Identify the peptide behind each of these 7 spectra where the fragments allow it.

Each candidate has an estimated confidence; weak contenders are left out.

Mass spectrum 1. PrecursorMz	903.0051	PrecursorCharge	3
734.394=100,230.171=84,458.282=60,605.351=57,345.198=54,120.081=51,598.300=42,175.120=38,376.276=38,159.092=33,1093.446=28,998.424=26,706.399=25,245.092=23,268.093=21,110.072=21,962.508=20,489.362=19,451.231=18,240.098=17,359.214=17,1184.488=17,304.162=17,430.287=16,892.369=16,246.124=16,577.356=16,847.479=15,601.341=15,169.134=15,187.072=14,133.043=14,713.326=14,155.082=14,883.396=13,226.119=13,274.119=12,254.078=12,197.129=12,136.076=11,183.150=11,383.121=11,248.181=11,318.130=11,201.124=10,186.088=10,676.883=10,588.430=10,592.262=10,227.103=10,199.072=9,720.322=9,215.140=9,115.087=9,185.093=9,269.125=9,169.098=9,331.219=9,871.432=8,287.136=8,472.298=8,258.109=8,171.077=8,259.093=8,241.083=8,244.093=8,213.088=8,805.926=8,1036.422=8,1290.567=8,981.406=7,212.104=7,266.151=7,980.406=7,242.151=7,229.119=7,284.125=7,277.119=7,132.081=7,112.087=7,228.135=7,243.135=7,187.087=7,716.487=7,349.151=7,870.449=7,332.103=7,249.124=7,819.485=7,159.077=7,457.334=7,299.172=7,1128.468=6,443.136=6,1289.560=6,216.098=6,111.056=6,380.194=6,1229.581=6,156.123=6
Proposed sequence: (tmt)-DLFELDS(ph)S(ph)EGEDS(ph)TDFFER
Reliability: medium, 70%
Next best: (tmt)-DLFELDS(ph)S(ph)EGEDST(ph)DFFER (very low, 25%)
Too few site-determining ions to place the modification firmly.
Annotated peaks (first sequence): 734.394 is b4; 230.171 is tag ion; 458.282 is b2; 605.351 is b3; 345.198 is b1; 120.081 is imm. F; 598.300 is y4; 175.120 is y1; 998.424 is y8-H3PO4; 706.399 is a4; 962.508 is b6; 451.231 is y3; 1184.488 is y10-H3PO4; 304.162 is y2; 430.287 is a2; 577.356 is a3; 847.479 is b5; 713.326 is y5; 883.396 is y7-H3PO4; 226.119 is y3^2; 287.136 is y2-NH3; 112.087 is imm. R-NH3; 819.485 is a5

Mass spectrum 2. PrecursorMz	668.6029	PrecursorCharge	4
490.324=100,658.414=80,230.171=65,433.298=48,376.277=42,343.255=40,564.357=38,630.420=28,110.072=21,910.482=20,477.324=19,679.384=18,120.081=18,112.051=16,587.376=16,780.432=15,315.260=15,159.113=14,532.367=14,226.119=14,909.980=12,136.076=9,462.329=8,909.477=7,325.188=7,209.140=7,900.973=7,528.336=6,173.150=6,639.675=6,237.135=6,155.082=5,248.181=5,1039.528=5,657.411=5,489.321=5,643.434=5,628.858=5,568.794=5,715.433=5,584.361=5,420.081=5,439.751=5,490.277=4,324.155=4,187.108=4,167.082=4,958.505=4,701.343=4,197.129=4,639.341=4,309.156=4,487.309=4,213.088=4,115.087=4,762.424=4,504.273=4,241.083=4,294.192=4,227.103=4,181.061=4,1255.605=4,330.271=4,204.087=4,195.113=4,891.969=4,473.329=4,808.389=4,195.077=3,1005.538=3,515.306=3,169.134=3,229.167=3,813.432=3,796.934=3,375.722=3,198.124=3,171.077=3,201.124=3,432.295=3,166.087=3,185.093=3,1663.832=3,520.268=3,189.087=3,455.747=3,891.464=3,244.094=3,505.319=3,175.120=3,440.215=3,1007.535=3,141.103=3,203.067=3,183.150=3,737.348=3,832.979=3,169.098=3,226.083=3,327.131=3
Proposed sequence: (tmt)-LFPAPPEK(tmt)S(ph)QEETDSTK(tmt)
Reliability: high, 99%
Next best: nothing close
Calculated mass: 2670.3762 Da | Matched intensity: 61% | Bond coverage: 10 of 16
Annotated peaks: 490.324 is b2; 658.414 is b4; 230.171 is tag ion; 376.277 is y1; 343.255 is b1; 564.357 is y3; 630.420 is a4; 910.482 is y12-H3PO4^2 isotope; 477.324 is y2; 679.384 is y4; 120.081 is imm. F; 587.376 is b3; 780.432 is y5; 315.260 is a1; 909.980 is y12-H3PO4^2; 462.329 is a2; 909.477 is y6; 584.361 is internal PEK(tmt); 324.155 is internal PPE; 958.505 is y13-H3PO4^2; 487.309 is internal EK(tmt); 762.424 is y5-H2O; 227.103 is internal PE; 195.113 is internal PP; 1005.538 is b14-H3PO4^2; 796.934 is y10-H3PO4^2; 171.077 is internal ST-H2O; 189.087 is internal ST; 891.464 is y6-H2O; 141.103 is internal PA-CO; 203.067 is internal DS; 832.979 is b11-H3PO4^2; 169.098 is internal PA

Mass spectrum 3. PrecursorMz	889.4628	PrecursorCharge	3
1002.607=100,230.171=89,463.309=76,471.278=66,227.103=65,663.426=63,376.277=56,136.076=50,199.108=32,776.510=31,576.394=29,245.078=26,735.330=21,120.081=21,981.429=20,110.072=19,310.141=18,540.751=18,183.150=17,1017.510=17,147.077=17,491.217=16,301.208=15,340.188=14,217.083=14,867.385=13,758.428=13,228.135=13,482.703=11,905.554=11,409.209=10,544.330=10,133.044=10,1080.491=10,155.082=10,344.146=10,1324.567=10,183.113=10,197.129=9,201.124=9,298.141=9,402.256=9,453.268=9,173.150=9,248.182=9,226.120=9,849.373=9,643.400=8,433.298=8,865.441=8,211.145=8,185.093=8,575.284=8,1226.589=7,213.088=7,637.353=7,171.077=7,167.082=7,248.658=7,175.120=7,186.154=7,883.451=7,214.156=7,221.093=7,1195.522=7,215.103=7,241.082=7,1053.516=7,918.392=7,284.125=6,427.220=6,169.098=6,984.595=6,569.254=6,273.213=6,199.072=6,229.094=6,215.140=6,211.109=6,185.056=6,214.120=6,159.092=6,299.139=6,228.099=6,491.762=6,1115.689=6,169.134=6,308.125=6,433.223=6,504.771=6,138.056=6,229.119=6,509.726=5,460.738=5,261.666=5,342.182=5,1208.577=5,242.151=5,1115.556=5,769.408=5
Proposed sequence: (tmt)-ATS(ph)PSNNVDEVQIPEISLSK(tmt)
Reliability: high, 98%
Next best: nothing close
Calculated mass: 2665.3617 Da | Matched intensity: 66% | Bond coverage: 16 of 19
Annotated peaks: 1002.607 is y7; 230.171 is tag ion; 463.309 is y2; 471.278 is b3-H3PO4; 227.103 is internal PE; 663.426 is y4; 376.277 is y1; 199.108 is internal PE-CO; 776.510 is y5; 576.394 is y3; 245.078 is internal DE; 735.330 is b5-H2O; 981.429 is b7; 183.150 is internal IP-CO; 301.208 is b1; 340.188 is internal IPE; 217.083 is internal DE-CO; 867.385 is b6; 228.135 is internal VQ; 905.554 is y6; 1080.491 is b8; 344.146 is internal VDE; 1324.567 is b10; 183.113 is internal IS-H2O; 201.124 is internal IS; 402.256 is b2; 453.268 is internal IPEI; 849.373 is b6-H2O; 211.145 is internal IP; 185.093 is internal PS; 1226.589 is b10-H3PO4; 167.082 is internal PS-H2O; 214.156 is internal QI-CO; 1195.522 is b9; 215.103 is internal VD; 427.220 is internal PEIS; 984.595 is y7-H2O; 569.254 is b3; 273.213 is a1; 229.094 is internal NN; 211.109 is internal EV-H2O; 214.120 is internal NV; 299.139 is internal PSN; 1115.689 is y8; 229.119 is internal EV; 242.151 is internal QI; 769.408 is b6-H3PO4

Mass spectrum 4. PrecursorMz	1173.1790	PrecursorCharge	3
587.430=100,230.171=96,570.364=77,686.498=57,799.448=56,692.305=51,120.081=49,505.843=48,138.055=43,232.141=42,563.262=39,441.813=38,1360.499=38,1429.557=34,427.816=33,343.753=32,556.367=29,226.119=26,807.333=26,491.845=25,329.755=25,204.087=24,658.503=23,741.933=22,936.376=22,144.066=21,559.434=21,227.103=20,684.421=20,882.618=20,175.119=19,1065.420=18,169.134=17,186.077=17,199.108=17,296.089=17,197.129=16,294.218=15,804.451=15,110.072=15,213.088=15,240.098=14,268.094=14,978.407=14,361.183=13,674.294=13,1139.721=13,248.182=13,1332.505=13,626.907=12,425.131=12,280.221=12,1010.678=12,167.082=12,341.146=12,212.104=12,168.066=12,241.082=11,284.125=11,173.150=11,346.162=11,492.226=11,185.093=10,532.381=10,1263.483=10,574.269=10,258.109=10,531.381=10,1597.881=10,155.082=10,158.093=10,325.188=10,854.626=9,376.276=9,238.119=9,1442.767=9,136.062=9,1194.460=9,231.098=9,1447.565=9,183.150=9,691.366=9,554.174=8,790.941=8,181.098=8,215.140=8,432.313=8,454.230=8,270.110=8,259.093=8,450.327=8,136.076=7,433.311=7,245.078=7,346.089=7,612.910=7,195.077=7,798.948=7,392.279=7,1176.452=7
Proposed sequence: (tmt)-K(tmt)VPVQEIDDDFFPS(ph)S(ph)EEEDEAMEGR via the M+1 peak
Reliability: high, 99%
Next best: nothing close
Calculated mass: 3515.5134 Da | Matched intensity: 60% | Bond coverage: 20 of 24
Annotated peaks: 587.430 is b1; 230.171 is tag ion; 570.364 is b6^2; 686.498 is b2; 799.448 is b10^2; 692.305 is y6; 120.081 is imm. F; 505.843 is b5^2; 232.141 is y2; 563.262 is y5; 441.813 is b4^2; 343.753 is b2^2; 807.333 is y7; 658.503 is a2; 741.933 is b9^2; 936.376 is y8; 559.434 is a1; 684.421 is b8^2; 882.618 is b4; 175.119 is y1; 1065.420 is y9; 169.134 is internal VP-CO; 197.129 is internal VP; 294.218 is b1^2; 240.098 is internal QE-H2O; 361.183 is y3; 674.294 is y6-H2O; 1139.721 is b6; 626.907 is b7^2; 1010.678 is b5; 241.082 is internal EE-H2O; 492.226 is y4; 1263.483 is y11-H3PO4; 258.109 is internal QE; 1597.881 is b10; 158.093 is y1-NH3; 325.188 is internal PVQ; 854.626 is a4; 1194.460 is y10; 231.098 is internal EE-CO; 790.941 is b10-NH3^2; 181.098 is y3^2; 454.230 is internal PVQE; 259.093 is internal EE; 245.078 is internal ED; 346.089 is internal DDD; 392.279 is b3^2; 1176.452 is y10-H2O

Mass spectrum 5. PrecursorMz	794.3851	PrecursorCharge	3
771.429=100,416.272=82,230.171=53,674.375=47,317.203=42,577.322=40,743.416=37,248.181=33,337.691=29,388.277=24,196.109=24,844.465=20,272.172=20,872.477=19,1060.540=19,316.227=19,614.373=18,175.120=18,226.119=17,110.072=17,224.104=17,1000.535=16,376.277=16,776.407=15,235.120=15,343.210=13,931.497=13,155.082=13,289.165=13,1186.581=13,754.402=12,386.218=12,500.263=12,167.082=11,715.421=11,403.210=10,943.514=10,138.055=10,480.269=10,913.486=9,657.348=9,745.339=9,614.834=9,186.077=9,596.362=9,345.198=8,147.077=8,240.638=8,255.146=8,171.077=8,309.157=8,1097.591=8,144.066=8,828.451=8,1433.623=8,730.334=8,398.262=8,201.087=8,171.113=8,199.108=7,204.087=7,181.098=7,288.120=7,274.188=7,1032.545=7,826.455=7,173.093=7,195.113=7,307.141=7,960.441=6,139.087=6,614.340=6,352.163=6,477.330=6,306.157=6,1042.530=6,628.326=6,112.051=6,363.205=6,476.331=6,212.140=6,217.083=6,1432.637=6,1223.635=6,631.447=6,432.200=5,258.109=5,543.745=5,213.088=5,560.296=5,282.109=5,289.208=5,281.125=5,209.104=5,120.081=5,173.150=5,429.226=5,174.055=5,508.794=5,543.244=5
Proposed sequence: (tmt)-SVPTETSEGS(ph)PGATPPPHAPR
Reliability: high, 99%
Next best: nothing close
Calculated mass: 2380.1263 Da | Matched intensity: 71% | Bond coverage: 18 of 20
Annotated peaks: 771.429 is y7; 416.272 is b2; 230.171 is tag ion; 674.375 is y6; 317.203 is b1; 577.322 is y5; 743.416 is b5; 337.691 is y6^2; 388.277 is a2; 844.465 is b6; 272.172 is y2; 872.477 is y8; 1060.540 is b8; 614.373 is b4; 175.120 is y1; 226.119 is internal PGA; 110.072 is imm. H; 1000.535 is y10; 235.120 is internal PH; 343.210 is y3; 931.497 is b7; 155.082 is internal PG; 289.165 is y5^2; 1186.581 is b10-H3PO4; 754.402 is y7-NH3; 386.218 is y7^2; 500.263 is internal PPPHA; 715.421 is a5; 403.210 is internal PPHA; 943.514 is y9; 480.269 is y4; 913.486 is b7-H2O; 657.348 is y6-NH3; 596.362 is b4-H2O; 240.638 is y4^2; 255.146 is y2-NH3; 1097.591 is y11; 1433.623 is y14-NH3; 398.262 is b2-H2O; 171.113 is internal PT-CO; 199.108 is internal PT; 181.098 is internal PT-H2O; 1032.545 is a8; 826.455 is b6-H2O; 173.093 is internal AT; 195.113 is internal PP; 306.157 is internal PHA; 1042.530 is b8-H2O; 217.083 is internal SE; 1432.637 is y14-H2O; 1223.635 is y13-H3PO4; 560.296 is y5-NH3; 289.208 is a1; 209.104 is internal HA; 429.226 is internal PPPH

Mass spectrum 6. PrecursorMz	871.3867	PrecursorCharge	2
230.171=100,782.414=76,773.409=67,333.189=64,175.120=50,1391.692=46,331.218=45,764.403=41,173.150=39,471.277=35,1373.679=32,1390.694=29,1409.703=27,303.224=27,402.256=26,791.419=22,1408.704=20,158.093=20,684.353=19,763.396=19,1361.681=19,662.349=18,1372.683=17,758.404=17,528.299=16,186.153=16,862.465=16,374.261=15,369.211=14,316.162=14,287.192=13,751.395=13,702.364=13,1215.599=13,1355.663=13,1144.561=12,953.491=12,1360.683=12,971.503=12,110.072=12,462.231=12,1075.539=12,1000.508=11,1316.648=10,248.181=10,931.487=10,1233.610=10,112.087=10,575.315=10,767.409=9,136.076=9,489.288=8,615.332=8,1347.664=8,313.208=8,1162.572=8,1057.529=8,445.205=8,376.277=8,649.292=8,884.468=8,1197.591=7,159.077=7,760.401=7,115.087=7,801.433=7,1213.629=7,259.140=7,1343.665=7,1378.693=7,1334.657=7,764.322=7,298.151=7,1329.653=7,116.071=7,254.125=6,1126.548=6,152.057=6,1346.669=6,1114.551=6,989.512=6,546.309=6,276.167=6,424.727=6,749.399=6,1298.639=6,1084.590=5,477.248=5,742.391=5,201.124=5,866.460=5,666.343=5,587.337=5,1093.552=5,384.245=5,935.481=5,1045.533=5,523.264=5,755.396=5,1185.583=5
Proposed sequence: (tmt)-TASGS(ph)S(ph)VTSLEGTR
Reliability: low, 45%
Next best: (tmt)-TAS(ph)GSS(ph)VTSLEGTR (low, 40%); (tmt)-TASGS(ph)SVT(ph)SLEGTR (very low, 5%)
Too few site-determining ions to place the modification firmly.
Annotated peaks (first sequence): 230.171 is tag ion; 333.189 is y3; 175.120 is y1; 331.218 is b1; 471.277 is b3-H2O; 303.224 is a1; 402.256 is b2; 158.093 is y1-NH3; 763.396 is y7; 662.349 is y6; 528.299 is b4-H2O; 862.465 is y8; 374.261 is a2; 316.162 is y3-NH3; 462.231 is y4; 931.487 is y9-H3PO4; 112.087 is imm. R-NH3; 575.315 is y5; 489.288 is b3; 615.332 is b5-H3PO4; 445.205 is y4-NH3; 259.140 is y2-NH3; 546.309 is b4; 276.167 is y2; 384.245 is b2-H2O

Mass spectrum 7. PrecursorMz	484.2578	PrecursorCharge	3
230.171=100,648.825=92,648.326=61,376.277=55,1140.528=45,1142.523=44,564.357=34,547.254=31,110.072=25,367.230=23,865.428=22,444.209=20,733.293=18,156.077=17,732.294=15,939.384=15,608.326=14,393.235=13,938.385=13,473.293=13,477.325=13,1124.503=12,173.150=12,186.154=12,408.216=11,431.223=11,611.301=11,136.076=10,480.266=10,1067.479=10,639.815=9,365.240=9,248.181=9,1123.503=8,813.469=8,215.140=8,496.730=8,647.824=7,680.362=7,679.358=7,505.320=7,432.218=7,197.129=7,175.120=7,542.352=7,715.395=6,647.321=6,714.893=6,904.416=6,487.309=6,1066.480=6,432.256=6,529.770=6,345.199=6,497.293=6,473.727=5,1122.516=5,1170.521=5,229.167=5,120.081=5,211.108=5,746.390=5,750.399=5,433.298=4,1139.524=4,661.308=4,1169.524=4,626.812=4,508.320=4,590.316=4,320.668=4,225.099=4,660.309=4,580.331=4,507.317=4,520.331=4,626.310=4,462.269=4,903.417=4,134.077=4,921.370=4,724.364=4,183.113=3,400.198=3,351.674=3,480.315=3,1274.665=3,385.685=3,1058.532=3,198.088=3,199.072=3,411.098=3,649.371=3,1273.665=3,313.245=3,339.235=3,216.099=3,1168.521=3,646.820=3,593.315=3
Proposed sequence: no confident match

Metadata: Organism: Mus musculus. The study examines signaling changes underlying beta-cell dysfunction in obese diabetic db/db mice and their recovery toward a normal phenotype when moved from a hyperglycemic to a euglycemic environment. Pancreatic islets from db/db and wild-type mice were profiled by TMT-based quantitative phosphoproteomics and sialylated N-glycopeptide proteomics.